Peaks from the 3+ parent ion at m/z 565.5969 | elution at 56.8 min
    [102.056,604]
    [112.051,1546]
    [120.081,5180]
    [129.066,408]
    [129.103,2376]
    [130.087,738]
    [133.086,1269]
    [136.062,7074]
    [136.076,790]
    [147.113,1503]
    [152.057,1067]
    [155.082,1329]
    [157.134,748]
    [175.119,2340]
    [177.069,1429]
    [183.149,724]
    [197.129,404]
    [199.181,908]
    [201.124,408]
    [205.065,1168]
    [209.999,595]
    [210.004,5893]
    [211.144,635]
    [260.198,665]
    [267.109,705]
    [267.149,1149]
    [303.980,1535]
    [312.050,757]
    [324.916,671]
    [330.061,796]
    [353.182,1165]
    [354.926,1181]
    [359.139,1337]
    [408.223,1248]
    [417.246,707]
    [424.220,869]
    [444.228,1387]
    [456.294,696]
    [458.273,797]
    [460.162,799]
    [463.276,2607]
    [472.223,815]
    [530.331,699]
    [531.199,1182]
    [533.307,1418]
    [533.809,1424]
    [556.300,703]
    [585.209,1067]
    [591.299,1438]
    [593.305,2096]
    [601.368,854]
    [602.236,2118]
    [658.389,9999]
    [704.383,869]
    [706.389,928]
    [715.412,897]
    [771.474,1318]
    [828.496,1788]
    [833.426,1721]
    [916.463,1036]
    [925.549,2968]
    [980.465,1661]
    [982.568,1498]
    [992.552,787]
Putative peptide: C[+57.0215]GNQAAIM[+15.9949]ELDDTLK, strong, 90%
Modified residues: carbamidomethylation on C1 and oxidation on M8 | Formula: C68H115N19O27S2 | Theoretical neutral mass: 1693.7651 Da | Explained intensity: 18% | Bond coverage: 9 of 14 | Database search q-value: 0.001 | Residues whose order the peaks leave open: C1-Q4, D11-T13
Ions assigned: Imm-E (102.056), y1-H2O (129.103), y1-NH3 (130.087), y1 (147.113), y2 (260.198), b4 (460.162), b5 (531.199), b6-NH3 (585.209), y5 (591.299), b6 (602.236), y6 (704.383), y7 (833.426), y8-CH4SO (916.463), y8 (980.465)
Further peaks fit a co-eluting peptide: M[+15.9949]GPGIGAILER [z=2] - y1 (175.119), b2 (205.065), b4 (359.139), y3 (417.246), b5 (472.223), y4 (530.331), y5 (601.368), y6 (658.389), y7 (771.474), y8 (828.496), y9 (925.549), y10 (982.568)

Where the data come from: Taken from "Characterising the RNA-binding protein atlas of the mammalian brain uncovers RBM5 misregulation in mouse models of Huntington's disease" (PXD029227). Species sampled: Mus musculus. Sample details: material: brain hemisphere dissociated cells; genotype: wild type (R6/2 littermate); treatment: UV cross-linked (254 nm); extract: oligo(dT) pull-down of RNA-bound peptides; method: Q Exactive HF, C18 nanoLC, DDA. The proteins underwent trypsin digestion. The fragmentation method was HCD.